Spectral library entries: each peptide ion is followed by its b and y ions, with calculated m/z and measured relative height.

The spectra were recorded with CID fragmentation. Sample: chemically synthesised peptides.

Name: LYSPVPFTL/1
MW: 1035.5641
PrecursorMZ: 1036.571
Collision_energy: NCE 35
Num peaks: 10
380.218 10 y(3)
477.271 999 y(4)
560.308 130 b(5)
576.339 20 y(5)
657.361 10 b(6)
673.392 629 y(6)
760.424 430 y(7)
804.429 210 b(7)
905.477 280 b(8)
923.487 30 y(8)

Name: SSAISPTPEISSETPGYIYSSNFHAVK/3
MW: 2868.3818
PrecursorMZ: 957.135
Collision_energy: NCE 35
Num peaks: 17
359.193 24 b(4)
446.225 35 b(5)
644.325 12 b(7)
741.872 47 y(13)^2+
792.396 12 y(14)^2+
889.453 12 y(8)
900.434 12 y(16)^2+
943.950 35 y(17)^2+
1052.516 35 y(9)
1113.539 106 y(20)^2+
1164.063 24 y(21)^2+
1165.600 12 y(10)
1212.589 411 y(22)^2+
1256.106 999 y(23)^2+
1312.611 71 b(25)^2+
1348.166 12 y(25)^2+
1482.738 24 y(13)

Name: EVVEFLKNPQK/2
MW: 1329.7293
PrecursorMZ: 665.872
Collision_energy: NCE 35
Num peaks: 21
229.118 226 b(2)
275.171 48 y(2)
328.187 64 b(3)
372.224 500 y(3)
437.761 193 y(7)^2+
457.229 113 b(4)
486.267 999 y(4)
502.282 193 y(8)^2+
551.816 967 y(9)^2+
601.351 210 y(10)^2+
604.298 177 b(5)
614.362 644 y(5)
717.382 338 b(6)
727.446 580 y(6)
845.477 161 b(7)
874.515 725 y(7)
959.520 274 b(8)
1003.557 435 y(8)
1056.572 16 b(9)
1102.625 210 y(9)
1184.631 113 b(10)

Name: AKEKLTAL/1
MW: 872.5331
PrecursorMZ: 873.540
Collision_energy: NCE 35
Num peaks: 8
329.182 40 b(3)
457.277 110 b(4)
545.366 90 y(5)
570.361 220 b(5)
671.409 330 b(6)
674.408 80 y(6)
742.446 999 b(7)
802.503 30 y(7)

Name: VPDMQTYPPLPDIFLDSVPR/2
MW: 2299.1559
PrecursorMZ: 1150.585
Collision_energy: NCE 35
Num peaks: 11
458.272 20 y(4)
733.406 40 y(13)^2+
833.452 20 y(7)
835.365 20 b(7)
946.536 30 y(8)
1158.615 80 y(10)
1368.752 60 y(12)
1465.805 999 y(13)
1467.719 10 b(13)
1628.868 60 y(14)
1729.916 30 y(15)

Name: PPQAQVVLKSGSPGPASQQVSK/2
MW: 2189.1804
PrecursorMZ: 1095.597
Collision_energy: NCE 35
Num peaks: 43
323.171 79 b(3)
394.208 111 b(4)
522.267 95 b(5)
543.283 48 y(11)^2+
553.322 32 b(11)^2+
589.330 32 y(5)
596.838 16 b(12)^2+
621.336 285 b(6)
673.875 32 b(14)^2+
676.362 190 y(6)
720.404 349 b(7)
722.401 48 b(15)^2+
747.400 111 y(7)
757.920 63 b(16)^2+
785.433 16 y(16)^2+
833.488 349 b(8)
834.968 79 y(17)^2+
844.452 111 y(8)
865.465 48 b(18)^2+
898.997 32 y(18)^2+
901.474 79 y(9)
934.515 79 y(19)^2+
961.583 507 b(9)
979.029 16 b(20)^2+
998.527 999 y(10)
1022.545 159 b(21)^2+
1047.071 349 y(21)^2+
1048.615 32 b(10)
1085.559 190 y(11)
1142.580 365 y(12)
1192.668 602 b(12)
1229.612 714 y(13)
1289.721 48 b(13)
1346.743 127 b(14)
1357.707 365 y(14)
1443.795 16 b(15)
1470.791 270 y(15)
1514.833 111 b(16)
1569.859 206 y(16)
1601.865 32 b(17)
1668.928 48 y(17)
1729.923 95 b(18)
1868.024 79 y(19)

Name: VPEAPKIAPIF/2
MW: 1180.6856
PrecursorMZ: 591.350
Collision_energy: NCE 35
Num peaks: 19
197.128 20 b(2)
326.171 30 b(3)
376.223 70 y(3)
397.208 50 b(4)
403.742 10 b(8)^2+
447.260 50 y(4)
452.269 120 b(9)^2+
494.261 10 b(5)
508.811 310 b(10)^2+
541.816 539 y(10)^2+
560.344 40 y(5)
622.356 10 b(6)
688.439 999 y(6)
735.440 50 b(7)
785.492 170 y(7)
806.477 140 b(8)
856.529 70 y(8)
985.572 80 y(9)
1016.614 120 b(10)

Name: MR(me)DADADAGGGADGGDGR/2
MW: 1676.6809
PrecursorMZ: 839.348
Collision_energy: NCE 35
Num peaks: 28
302.165 20 b(2)
347.167 20 y(3)
417.191 100 b(3)
461.210 699 y(5)
488.229 30 b(4)
576.237 30 y(6)
603.255 779 b(5)
647.274 30 y(7)
674.293 30 b(6)
704.296 20 y(8)
761.317 20 y(9)
789.320 999 b(7)
818.339 100 y(10)
860.357 20 b(8)
889.376 949 y(11)
917.378 20 b(9)
974.400 20 b(10)
1004.403 30 y(12)
1031.421 30 b(11)
1075.440 589 y(13)
1102.458 50 b(12)
1190.467 20 y(14)
1217.485 959 b(13)
1261.504 100 y(15)
1331.528 20 b(15)
1376.531 60 y(16)
1446.555 599 b(16)
1503.576 20 b(17)

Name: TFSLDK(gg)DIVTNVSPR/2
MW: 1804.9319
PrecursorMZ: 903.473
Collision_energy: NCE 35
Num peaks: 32
272.172 100 y(2)
336.155 20 b(3)
359.204 500 y(3)
449.239 10 b(4)
458.272 130 y(4)
564.266 70 b(5)
572.315 330 y(5)
621.844 70 y(10)^2+
673.363 999 y(6)
674.841 170 b(11)^2+
679.357 80 y(11)^2+
735.899 110 y(12)^2+
767.891 20 b(13)^2+
772.431 729 y(7)
779.415 450 y(13)^2+
806.404 130 b(6)
816.417 20 b(14)^2+
852.949 40 y(14)^2+
885.515 649 y(8)
921.431 80 b(7)
1000.542 470 y(9)
1034.515 250 b(8)
1133.584 400 b(9)
1234.631 130 b(10)
1242.680 260 y(10)
1348.674 60 b(11)
1357.707 180 y(11)
1447.743 380 b(12)
1470.791 30 y(12)
1534.775 160 b(13)
1557.823 40 y(13)
1631.828 10 b(14)